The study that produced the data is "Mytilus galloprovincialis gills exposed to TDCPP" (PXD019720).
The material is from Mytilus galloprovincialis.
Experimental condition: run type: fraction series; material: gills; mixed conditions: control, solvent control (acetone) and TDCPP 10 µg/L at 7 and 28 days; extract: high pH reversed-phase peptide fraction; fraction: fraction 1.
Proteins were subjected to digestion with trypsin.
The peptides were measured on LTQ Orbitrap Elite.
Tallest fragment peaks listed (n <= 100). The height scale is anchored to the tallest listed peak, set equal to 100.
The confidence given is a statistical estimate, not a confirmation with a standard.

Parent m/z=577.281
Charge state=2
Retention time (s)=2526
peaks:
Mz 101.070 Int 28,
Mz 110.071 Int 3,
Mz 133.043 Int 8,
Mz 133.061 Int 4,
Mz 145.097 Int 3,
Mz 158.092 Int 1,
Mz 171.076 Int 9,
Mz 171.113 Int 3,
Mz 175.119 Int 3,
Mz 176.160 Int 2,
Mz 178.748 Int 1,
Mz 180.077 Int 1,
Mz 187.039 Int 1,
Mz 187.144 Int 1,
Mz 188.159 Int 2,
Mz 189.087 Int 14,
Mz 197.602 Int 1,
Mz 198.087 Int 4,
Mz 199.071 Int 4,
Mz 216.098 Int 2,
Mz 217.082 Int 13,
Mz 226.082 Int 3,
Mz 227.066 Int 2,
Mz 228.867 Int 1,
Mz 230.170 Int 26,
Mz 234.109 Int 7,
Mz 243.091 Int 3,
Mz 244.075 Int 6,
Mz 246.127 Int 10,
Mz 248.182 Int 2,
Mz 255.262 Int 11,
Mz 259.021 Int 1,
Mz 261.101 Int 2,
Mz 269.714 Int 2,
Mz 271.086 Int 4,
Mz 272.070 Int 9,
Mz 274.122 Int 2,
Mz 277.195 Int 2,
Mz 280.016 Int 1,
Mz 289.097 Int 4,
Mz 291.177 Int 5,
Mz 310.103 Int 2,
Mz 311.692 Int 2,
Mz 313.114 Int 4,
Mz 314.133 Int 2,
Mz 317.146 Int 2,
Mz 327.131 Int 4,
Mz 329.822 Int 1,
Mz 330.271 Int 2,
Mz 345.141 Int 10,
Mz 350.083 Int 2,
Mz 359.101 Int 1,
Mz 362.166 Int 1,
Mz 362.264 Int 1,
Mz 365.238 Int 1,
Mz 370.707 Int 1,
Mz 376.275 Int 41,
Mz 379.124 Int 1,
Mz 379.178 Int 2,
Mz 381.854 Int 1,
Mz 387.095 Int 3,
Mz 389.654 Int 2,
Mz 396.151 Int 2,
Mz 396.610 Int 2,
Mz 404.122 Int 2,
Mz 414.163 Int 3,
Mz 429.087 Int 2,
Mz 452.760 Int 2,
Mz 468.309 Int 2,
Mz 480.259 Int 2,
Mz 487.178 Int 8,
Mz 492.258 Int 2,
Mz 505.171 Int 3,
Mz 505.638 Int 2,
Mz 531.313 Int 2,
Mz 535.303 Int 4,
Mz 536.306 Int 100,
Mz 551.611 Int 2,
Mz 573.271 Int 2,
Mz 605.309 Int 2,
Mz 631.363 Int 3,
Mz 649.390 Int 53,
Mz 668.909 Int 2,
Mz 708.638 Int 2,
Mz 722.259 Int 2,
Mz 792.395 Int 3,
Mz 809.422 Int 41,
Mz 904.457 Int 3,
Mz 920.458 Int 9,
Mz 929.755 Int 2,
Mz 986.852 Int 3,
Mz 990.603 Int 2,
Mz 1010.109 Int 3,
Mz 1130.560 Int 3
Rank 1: TDQC(cam)LC(cam)K(tmt) (95%)
Mods: carbamidomethylation on C4, carbamidomethylation on C6 and a TMT 6/10/11-plex tag on K7; Chemical formula: C43[13C]4H81N12[15N]O16S2; Intensity explained: 67%; Bond coverage: 5 of 6; From protein: EGF-like domain-containing protein (MGAL_10B068111, A0A8B6EBH5); Precursor neutral mass: 1152.547 Da
Peak identities:
376.275 → y1 +K(tmt)
536.306 → y2 +C(cam)
649.390 → y3 +L
809.422 → y4 +C(cam)
217.082 → b2 +TD
345.141 → b3 +Q
505.171 → b4 +C(cam)
792.395 → y4-NH3
920.458 → y5-NH3
199.071 → b2-H2O
327.131 → b3-H2O
189.087 → a2
317.146 → a3
246.127 → internal C(cam)L-CO
261.101 → internal QC(cam)-CO
274.122 → internal C(cam)L
289.097 → internal QC(cam)
404.122 → internal DQC(cam)
101.070 → imm(Q)
133.043 → imm(C(cam))
230.170 → cleaved tag